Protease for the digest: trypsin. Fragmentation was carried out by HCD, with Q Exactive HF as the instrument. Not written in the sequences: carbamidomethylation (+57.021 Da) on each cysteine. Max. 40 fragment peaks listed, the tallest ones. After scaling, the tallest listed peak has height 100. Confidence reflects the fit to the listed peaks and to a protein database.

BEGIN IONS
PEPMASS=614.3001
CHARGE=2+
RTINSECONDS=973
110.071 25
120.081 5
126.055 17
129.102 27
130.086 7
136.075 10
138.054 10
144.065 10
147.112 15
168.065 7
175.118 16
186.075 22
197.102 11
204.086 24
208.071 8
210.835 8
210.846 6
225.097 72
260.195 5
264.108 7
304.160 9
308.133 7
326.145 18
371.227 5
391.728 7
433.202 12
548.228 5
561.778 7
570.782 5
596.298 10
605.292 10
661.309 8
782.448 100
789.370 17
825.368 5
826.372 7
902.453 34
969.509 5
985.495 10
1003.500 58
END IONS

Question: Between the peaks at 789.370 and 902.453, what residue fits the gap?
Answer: It works out to 113.083, which fits leucine or isoleucine (L/I) (residue mass 113.084).

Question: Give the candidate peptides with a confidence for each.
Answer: SHTIQLDEER - firm, 99%

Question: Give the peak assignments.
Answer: imm(H) at 110.071; y(1) at 175.118; a(2) at 197.102; b(2) at 225.097; y(2) at 304.160; b(3)-H2O at 308.133; b(3) at 326.145; y(3) at 433.202; y(4) at 548.228; y(9)-H2O++ at 561.778; y(9)++ at 570.782; p-H2O++ at 605.292; y(5) at 661.309; y(6) at 789.370; y(7) at 902.453; y(8)-H2O at 985.495; y(8) at 1003.500

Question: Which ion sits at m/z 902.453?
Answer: mz=902.453; ion=y(7); description=the last 7 residues (IQLDEER), charge 1+

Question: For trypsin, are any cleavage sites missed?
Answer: None were missed.

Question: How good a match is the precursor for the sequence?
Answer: Compared with the calculated m/z (614.3018), the error amounts to -2.8 ppm.

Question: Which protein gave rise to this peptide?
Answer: Uncharacterized protein LOC116295440 (LOC116295440, A0A6P8HRU5, Actinia tenebrosa), residues 949 to 958.